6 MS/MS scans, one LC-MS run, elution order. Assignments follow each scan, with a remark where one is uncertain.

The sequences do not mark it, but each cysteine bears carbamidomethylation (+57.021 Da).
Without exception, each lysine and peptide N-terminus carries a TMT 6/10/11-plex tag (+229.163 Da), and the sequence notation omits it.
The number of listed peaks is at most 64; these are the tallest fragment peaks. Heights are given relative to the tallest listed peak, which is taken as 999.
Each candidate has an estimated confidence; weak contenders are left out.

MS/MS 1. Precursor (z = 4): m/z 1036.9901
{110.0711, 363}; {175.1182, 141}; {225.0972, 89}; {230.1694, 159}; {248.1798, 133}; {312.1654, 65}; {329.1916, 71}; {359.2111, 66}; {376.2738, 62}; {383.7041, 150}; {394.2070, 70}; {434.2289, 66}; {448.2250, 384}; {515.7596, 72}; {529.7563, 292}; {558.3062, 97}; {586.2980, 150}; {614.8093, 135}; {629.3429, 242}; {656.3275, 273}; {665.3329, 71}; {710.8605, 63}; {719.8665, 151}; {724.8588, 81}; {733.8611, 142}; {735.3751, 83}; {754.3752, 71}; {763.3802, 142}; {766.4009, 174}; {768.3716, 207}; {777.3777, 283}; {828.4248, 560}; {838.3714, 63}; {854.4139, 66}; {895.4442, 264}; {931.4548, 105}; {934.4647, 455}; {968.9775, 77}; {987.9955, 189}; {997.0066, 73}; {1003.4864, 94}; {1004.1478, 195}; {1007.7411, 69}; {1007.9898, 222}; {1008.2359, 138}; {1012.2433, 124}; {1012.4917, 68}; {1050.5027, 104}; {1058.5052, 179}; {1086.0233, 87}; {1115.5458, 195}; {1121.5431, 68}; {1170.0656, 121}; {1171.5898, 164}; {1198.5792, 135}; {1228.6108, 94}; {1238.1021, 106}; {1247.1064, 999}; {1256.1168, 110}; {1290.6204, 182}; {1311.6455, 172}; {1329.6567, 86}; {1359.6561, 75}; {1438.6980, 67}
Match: EQAAHEYLGTHSPGPAAYS[Phospho]PDVSPTRPSPPAYSSPGR at M+1 (confident)
Chemical formula: C176[13C]4H269N49[15N]O61P | Protein: Uncharacterized protein (CHLRE_12g555378v5, A0A2K3D742) | Species: Chlamydomonas reinhardtii
Peak labels:
| m/z | ion |
|---|---|
| 110.0711 | imm(H) |
| 175.1182 | y1 |
| 225.0972 | internal-HS |
| 230.1694 | intact tag |
| 312.1654 | y3-NH3 |
| 329.1916 | y3 |
| 359.2111 | b1 |
| 383.7041 | b5++ |
| 394.2070 | internal-PGPAA |
| 448.2250 | b6++ |
| 529.7563 | b7++ |
| 558.3062 | b3 |
| 586.2980 | b8++ |
| 614.8093 | b9++ |
| 629.3429 | b4 |
| 656.3275 | b10-H2O++ |
| 665.3329 | b10++ |
| 724.8588 | b11-H2O++ |
| 733.8611 | b11++ |
| 735.3751 | y14++ |
| 766.4009 | b5 |
| 768.3716 | b12-H2O++ |
| 777.3777 | b12++ |
| 828.4248 | y16++ |
| 854.4139 | b14++ |
| 895.4442 | b6 |
| 931.4548 | y9 |
| 934.4647 | y18++ |
| 968.9775 | y19-H3PO4++ |
| 1012.2433 | p-H3PO4++++ |
| 1012.4917 | p-H3PO4++++ iso1 |
| 1050.5027 | y20-H3PO4++ |
| 1058.5052 | b7 |
| 1086.0233 | y21-H3PO4++ |
| 1115.5458 | y11 |
| 1121.5431 | y22-H3PO4++ |
| 1170.0656 | y23-H3PO4++ |
| 1171.5898 | b8 |
| 1198.5792 | y24-H3PO4++ |
| 1228.6108 | b9 |
| 1247.1064 | y25-H3PO4++ |
| 1290.6204 | y26-H3PO4++ |
| 1311.6455 | b10-H2O |
| 1329.6567 | b10 |

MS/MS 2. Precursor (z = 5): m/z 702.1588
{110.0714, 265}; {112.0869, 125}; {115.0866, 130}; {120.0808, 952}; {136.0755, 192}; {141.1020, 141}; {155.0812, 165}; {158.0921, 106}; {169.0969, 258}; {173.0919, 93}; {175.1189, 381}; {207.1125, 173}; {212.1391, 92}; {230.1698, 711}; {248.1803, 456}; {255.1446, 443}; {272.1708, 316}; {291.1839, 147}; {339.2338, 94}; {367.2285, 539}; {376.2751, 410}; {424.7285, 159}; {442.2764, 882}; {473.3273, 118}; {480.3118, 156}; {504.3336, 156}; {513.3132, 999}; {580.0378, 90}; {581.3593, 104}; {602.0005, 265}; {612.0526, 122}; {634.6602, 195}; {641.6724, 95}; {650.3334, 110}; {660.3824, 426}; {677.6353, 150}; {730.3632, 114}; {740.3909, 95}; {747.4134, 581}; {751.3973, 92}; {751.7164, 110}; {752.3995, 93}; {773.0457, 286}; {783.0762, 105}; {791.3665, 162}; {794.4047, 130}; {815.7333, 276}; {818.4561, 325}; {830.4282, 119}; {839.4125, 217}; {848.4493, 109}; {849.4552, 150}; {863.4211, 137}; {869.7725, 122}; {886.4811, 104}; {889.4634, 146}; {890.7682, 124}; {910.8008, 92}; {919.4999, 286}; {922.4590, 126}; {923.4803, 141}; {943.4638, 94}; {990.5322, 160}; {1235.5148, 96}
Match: HLTGSM[Oxidation]DVGRPSTLRS[Phospho]PAQQAATASFAGLPR at M+1 (possible) / HLTGS[Phospho]M[Oxidation]DVGRPSTLRSPAQQAATASFAGLPR at M+1 (unlikely) / HLTGSM[Oxidation]DVGRPS[Phospho]TLRSPAQQAATASFAGLPR at M+1 (unlikely) / HLTGSM[Oxidation]DVGRPST[Phospho]LRSPAQQAATASFAGLPR at M+1 (unlikely)
Protein: Uncharacterized protein (CHLRE_08g375050v5, A8IZF3) | Species: Chlamydomonas reinhardtii
Peak labels, taking the likeliest candidate:
| m/z | ion |
|---|---|
| 110.0714 | imm(H) |
| 112.0869 | imm(R-NH3) |
| 120.0808 | imm(F) |
| 141.1020 | internal-PA-CO |
| 155.0812 | internal-AT-H2O |
| 158.0921 | y1-NH3 |
| 169.0969 | internal-PA |
| 173.0919 | internal-AT |
| 175.1189 | y1 |
| 230.1698 | intact tag |
| 255.1446 | y2-NH3 |
| 272.1708 | y2 |
| 291.1839 | b3++ |
| 339.2338 | a1 |
| 367.2285 | b1 |
| 442.2764 | y4 |
| 480.3118 | b2 |
| 513.3132 | y5 |
| 581.3593 | b3 |
| 650.3334 | b10++ |
| 660.3824 | y6 |
| 730.3632 | b18+++ |
| 747.4134 | y7 |
| 773.0457 | b19+++ |
| 815.7333 | b20+++ |
| 818.4561 | y8 |
| 839.4125 | b21+++ |
| 919.4999 | y9 |
| 923.4803 | b7-CH4SO |
| 990.5322 | y10 |

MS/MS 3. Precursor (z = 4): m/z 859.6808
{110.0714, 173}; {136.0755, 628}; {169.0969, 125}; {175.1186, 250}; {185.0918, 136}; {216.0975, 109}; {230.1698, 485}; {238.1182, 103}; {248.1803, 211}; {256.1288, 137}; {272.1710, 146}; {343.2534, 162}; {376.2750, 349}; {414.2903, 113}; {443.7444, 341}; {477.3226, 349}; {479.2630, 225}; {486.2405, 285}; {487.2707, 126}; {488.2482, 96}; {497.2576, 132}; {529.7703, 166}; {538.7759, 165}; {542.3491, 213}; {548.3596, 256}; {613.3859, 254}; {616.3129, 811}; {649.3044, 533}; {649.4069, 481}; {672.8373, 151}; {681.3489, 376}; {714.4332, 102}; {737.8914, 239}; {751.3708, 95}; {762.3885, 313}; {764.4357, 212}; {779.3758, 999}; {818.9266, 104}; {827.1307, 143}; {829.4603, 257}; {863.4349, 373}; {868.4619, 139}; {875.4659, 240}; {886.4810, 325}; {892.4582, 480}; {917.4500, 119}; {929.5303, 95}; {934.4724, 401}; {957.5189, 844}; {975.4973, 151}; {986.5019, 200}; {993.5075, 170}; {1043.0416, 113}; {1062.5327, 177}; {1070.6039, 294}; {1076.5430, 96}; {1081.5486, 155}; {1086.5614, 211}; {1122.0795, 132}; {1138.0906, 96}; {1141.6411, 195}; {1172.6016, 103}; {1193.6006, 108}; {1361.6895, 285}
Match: EQEYLTTASLTNS[Phospho]RPSTALQATLYSHSR at M+1 (unlikely) / EQEYLTTASLT[Phospho]NSRPSTALQATLYSHSR at M+1 (unlikely) / EQEYLTTASLTNSRPST[Phospho]ALQATLYSHSR at M+1 (unlikely) / EQEYLTTASLTNSRPS[Phospho]TALQATLYSHSR at M+1 (unlikely)
Protein: Uncharacterized protein (CHLRE_12g509100v5, A8IKF1) | Species: Chlamydomonas reinhardtii
Peak labels, taking the likeliest candidate:
| m/z | ion |
|---|---|
| 110.0714 | imm(H) |
| 136.0755 | imm(Y) |
| 175.1186 | y1 |
| 185.0918 | internal-PS |
| 216.0975 | internal-TN |
| 230.1698 | intact tag |
| 486.2405 | y4 |
| 487.2707 | b2 |
| 616.3129 | b3 |
| 649.3044 | y5 |
| 762.3885 | y6 |
| 779.3758 | b4 |
| 863.4349 | y7 |
| 892.4582 | b5 |
| 917.4500 | y8-NH3 |
| 934.4724 | y8 |
| 975.4973 | b6-H2O |
| 986.5019 | y18-H3PO4++ |
| 993.5075 | b6 |
| 1043.0416 | y19-H3PO4++ |
| 1062.5327 | y9 |
| 1076.5430 | b7-H2O |
| 1081.5486 | b18-H3PO4++ |
| 1086.5614 | y20-H3PO4++ |
| 1122.0795 | y21-H3PO4++ |
| 1138.0906 | b19-H3PO4++ |
| 1172.6016 | y22-H3PO4++ |

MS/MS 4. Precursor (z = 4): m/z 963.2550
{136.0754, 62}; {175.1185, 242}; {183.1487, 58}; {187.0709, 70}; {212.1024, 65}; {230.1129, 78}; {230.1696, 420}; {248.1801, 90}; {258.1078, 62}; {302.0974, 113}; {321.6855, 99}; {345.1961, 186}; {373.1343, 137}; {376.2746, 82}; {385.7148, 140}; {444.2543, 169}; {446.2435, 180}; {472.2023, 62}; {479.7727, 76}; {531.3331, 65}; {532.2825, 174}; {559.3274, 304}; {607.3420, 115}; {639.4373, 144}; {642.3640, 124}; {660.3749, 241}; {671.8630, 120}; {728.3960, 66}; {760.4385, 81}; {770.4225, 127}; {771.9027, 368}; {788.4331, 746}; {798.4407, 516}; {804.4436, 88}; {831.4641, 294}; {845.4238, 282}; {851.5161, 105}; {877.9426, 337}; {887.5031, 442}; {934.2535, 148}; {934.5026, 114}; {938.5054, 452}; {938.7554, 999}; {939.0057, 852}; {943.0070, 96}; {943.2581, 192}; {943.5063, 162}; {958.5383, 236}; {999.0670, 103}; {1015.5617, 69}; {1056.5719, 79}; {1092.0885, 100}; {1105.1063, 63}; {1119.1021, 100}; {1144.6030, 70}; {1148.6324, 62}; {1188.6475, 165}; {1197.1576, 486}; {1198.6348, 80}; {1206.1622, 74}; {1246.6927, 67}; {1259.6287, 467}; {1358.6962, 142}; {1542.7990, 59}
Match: DTLTQVAGEDVPLAKPDAEEVLRPFS[Phospho]GAAASR at M+1 (probable)
Chemical formula: C159[13C]8H273N42[15N]2O57P | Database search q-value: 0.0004 | Protein: 1,3-beta-glucan synthase (CHLRE_13g574900v5, A0A2K3CZX6) | Species: Chlamydomonas reinhardtii
Peak labels:
| m/z | ion |
|---|---|
| 175.1185 | y1 |
| 187.0709 | internal-GE |
| 212.1024 | internal-TQ-H2O |
| 230.1129 | internal-TQ |
| 230.1696 | intact tag |
| 258.1078 | internal-AGE |
| 302.0974 | internal-GED |
| 345.1961 | b1 |
| 373.1343 | internal-AGED |
| 446.2435 | b2 |
| 472.2023 | y9++ |
| 531.3331 | a3 |
| 532.2825 | y6 |
| 559.3274 | b3 |
| 607.3420 | y12-H3PO4++ |
| 639.4373 | internal-PLAK |
| 642.3640 | b4-H2O |
| 660.3749 | b4 |
| 671.8630 | y13-H3PO4++ |
| 760.4385 | a5 |
| 770.4225 | b5-H2O |
| 771.9027 | y15-H3PO4++ |
| 788.4331 | b5 |
| 845.4238 | y9-H3PO4 |
| 851.5161 | internal-PLAKPD |
| 877.9426 | y17-H3PO4++ |
| 887.5031 | b6 |
| 938.5054 | p-H3PO4++++ |
| 938.7554 | p-H3PO4++++ iso1 |
| 939.0057 | p-H3PO4++++ iso2 |
| 958.5383 | b7 |
| 999.0670 | b15++ |
| 1015.5617 | b8 |
| 1056.5719 | y18-H3PO4++ |
| 1092.0885 | y19-H3PO4++ |
| 1105.1063 | b17++ |
| 1144.6030 | b9 |
| 1148.6324 | y20-H3PO4++ |
| 1197.1576 | y21-H3PO4++ |
| 1246.6927 | y22-H3PO4++ |
| 1259.6287 | b10 |
| 1358.6962 | b11 |
| 1542.7990 | y15-H3PO4 |

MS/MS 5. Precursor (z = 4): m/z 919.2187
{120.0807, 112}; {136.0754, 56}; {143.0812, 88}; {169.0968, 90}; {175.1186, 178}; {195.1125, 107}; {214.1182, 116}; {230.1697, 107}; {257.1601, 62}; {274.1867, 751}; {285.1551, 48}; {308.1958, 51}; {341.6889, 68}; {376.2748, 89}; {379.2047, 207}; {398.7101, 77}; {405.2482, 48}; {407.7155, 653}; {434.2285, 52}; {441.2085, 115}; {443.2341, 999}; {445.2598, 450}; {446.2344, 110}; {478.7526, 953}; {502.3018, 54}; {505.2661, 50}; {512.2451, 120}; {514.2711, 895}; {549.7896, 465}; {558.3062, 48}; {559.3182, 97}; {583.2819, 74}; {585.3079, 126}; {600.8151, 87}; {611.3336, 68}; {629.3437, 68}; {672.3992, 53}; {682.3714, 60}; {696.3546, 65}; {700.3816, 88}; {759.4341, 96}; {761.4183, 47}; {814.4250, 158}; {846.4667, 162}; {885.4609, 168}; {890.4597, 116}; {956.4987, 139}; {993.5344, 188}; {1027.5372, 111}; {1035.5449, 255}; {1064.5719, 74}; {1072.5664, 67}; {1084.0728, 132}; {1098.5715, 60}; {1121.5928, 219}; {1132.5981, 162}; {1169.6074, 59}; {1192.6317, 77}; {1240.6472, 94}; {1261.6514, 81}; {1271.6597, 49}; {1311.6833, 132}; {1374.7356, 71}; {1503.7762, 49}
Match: SGAPSAGGAAAAAAAPPPPLSTAELS[Phospho]AGAFSSLLGDVR at M+1 (confident)
Chemical formula: C154[13C]4H256N42[15N]O55P | Protein: Flagellar associated protein (CHLRE_05g245701v5, A0A2K3DS96) | Species: Chlamydomonas reinhardtii
Peak labels:
| m/z | ion |
|---|---|
| 120.0807 | imm(F) |
| 143.0812 | internal-AA |
| 169.0968 | internal-AP |
| 175.1186 | y1 |
| 195.1125 | y3++ |
| 214.1182 | internal-AAA |
| 230.1697 | intact tag |
| 257.1601 | y2-NH3 |
| 274.1867 | y2 |
| 285.1551 | internal-AAAA |
| 308.1958 | internal-PPL |
| 405.2482 | internal-PPPL |
| 441.2085 | internal-PSAGGA |
| 445.2598 | b3 |
| 446.2344 | y4 |
| 502.3018 | internal-PPPPL |
| 559.3182 | y5 |
| 611.3336 | b5-H2O |
| 629.3437 | b5 |
| 672.3992 | y6 |
| 682.3714 | b6-H2O |
| 700.3816 | b6 |
| 759.4341 | y7 |
| 814.4250 | b8 |
| 846.4667 | y8 |
| 885.4609 | b9 |
| 956.4987 | b10 |
| 993.5344 | y9 |
| 1027.5372 | b11 |
| 1035.5449 | y21-H3PO4++ |
| 1064.5719 | y10 |
| 1084.0728 | y22-H3PO4++ |
| 1098.5715 | b12 |
| 1121.5928 | y11 |
| 1132.5981 | y23-H3PO4++ |
| 1169.6074 | b13 |
| 1192.6317 | y12 |
| 1240.6472 | b14 |
| 1261.6514 | y13-H3PO4 |
| 1311.6833 | b15 |
| 1374.7356 | y14-H3PO4 |
| 1503.7762 | y15-H3PO4 |

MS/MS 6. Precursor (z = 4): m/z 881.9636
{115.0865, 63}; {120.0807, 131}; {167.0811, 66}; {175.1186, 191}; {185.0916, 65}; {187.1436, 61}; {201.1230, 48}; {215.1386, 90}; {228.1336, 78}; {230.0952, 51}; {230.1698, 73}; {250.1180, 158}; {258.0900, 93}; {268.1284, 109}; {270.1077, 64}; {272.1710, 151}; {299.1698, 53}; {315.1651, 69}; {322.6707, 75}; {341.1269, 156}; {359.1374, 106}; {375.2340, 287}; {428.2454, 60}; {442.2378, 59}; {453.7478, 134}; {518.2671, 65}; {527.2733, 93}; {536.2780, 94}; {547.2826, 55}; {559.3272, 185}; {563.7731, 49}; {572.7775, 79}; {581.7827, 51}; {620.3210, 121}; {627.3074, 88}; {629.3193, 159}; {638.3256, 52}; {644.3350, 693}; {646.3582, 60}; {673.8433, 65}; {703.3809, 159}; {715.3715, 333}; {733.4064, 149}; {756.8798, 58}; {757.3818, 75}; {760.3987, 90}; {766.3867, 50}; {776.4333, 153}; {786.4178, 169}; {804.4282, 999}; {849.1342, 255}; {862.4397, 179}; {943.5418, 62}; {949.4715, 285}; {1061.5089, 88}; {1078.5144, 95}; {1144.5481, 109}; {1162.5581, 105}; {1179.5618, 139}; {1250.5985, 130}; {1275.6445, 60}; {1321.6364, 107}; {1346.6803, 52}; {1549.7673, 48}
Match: TLDSGTPCTLATTLLTVNLAATESFAPGDTVR at M+2 (probable)
Chemical formula: C149[13C]4H253N38[15N]O53S
Peak labels:
| m/z | ion |
|---|---|
| 120.0807 | imm(F) |
| 175.1186 | y1 |
| 187.1436 | internal-TL-CO |
| 201.1230 | internal-TV |
| 215.1386 | internal-TL |
| 228.1336 | internal-NL |
| 230.0952 | internal-PC-CO |
| 230.1698 | intact tag |
| 258.0900 | internal-PC |
| 270.1077 | internal-PGD |
| 299.1698 | internal-NLA |
| 315.1651 | internal-TVN |
| 322.6707 | y6++ |
| 341.1269 | internal-TPC-H2O |
| 359.1374 | internal-TPC |
| 375.2340 | y3 |
| 547.2826 | y5 |
| 559.3272 | b3 |
| 627.3074 | y6-NH3 |
| 644.3350 | y6 |
| 646.3582 | b4 |
| 703.3809 | b5 |
| 715.3715 | y7 |
| 776.4333 | a6 |
| 786.4178 | b6-H2O |
| 804.4282 | b6 |
| 862.4397 | y8 |
| 949.4715 | y9 |
| 1061.5089 | b8 |
| 1078.5144 | y10 |
| 1144.5481 | b9-H2O |
| 1162.5581 | b9 |
| 1179.5618 | y11 |
| 1250.5985 | y12 |
| 1275.6445 | b10 |
| 1321.6364 | y13 |
| 1346.6803 | b11 |

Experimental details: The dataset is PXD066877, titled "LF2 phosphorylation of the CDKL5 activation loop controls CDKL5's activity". This sample is of Chlamydomonas reinhardtii origin. Recorded for this sample: method: TMT 6-plex, Q Exactive Plus. Proteins were cut into peptides with trypsin. Fragmentation was carried out by HCD.